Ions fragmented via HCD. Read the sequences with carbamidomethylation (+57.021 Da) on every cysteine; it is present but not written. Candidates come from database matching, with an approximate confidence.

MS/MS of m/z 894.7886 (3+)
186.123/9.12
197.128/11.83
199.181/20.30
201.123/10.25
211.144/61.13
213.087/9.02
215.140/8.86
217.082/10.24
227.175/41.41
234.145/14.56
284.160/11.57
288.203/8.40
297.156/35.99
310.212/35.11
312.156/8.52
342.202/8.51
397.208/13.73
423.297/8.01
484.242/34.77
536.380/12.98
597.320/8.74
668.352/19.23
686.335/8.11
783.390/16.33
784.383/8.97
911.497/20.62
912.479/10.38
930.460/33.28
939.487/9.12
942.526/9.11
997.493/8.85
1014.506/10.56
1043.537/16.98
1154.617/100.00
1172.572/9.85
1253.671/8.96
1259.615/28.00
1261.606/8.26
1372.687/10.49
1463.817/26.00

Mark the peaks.
- y2, 234.15
- y3, 397.21
- y4, 484.24
- y5, 597.32
- y6, 668.35
- y7, 783.39
- y8, 930.46
- y9, 1043.54
- y10, 1172.57
- y11, 1259.62
- y12, 1372.69
- b2, 201.12
- b7, 686.34
- b10, 1014.51
- b3-18, 284.16
- b10-17, 997.49
- internal PAQ, 297.16

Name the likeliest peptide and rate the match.
1) LSTPASEINTPAQISELFDAISYSK (prob. 99%)

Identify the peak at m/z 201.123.
It is b2 at m/z 201.123: the first 2 residues (LS), charge 1+.

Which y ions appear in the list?
y2, y3, y4, y5, y6, y7, y8, y9, y10, y11 and y12.

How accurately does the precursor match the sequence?
Error +0.1 ppm vs. calculated m/z 894.7885.